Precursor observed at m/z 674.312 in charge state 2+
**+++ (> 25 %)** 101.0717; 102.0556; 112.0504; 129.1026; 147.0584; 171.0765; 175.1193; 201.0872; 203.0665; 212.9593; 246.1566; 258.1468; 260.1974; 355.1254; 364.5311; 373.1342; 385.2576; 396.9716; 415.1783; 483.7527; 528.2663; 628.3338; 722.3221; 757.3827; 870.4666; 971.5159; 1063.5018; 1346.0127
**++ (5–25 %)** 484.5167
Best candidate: SDC(+71.04)TLENEPLR (confident)
Modified residues: propionamide on C3 | Elemental formula: C54H90N16O22S | Calculated mass: 1346.6136 Da | Share of listed intensity explained: 44% | Bond coverage: 7 of 10 | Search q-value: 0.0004 | Precursor neutral mass: 1346.609 Da
Peak labels: 102.0556 -> immonium E, 175.1193 -> y1, 203.0665 -> b2, 355.1254 -> int. ENE-H2O, 373.1342 -> int. ENE, 385.2576 -> y3, 628.3338 -> y5, 757.3827 -> y6, 870.4666 -> y7, 971.5159 -> y8

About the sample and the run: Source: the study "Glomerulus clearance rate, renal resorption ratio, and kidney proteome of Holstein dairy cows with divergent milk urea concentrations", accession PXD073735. The sample comes from Bos taurus. The proteins had been digested by trypsin. The experiment used Q Exactive HF as its mass spectrometer.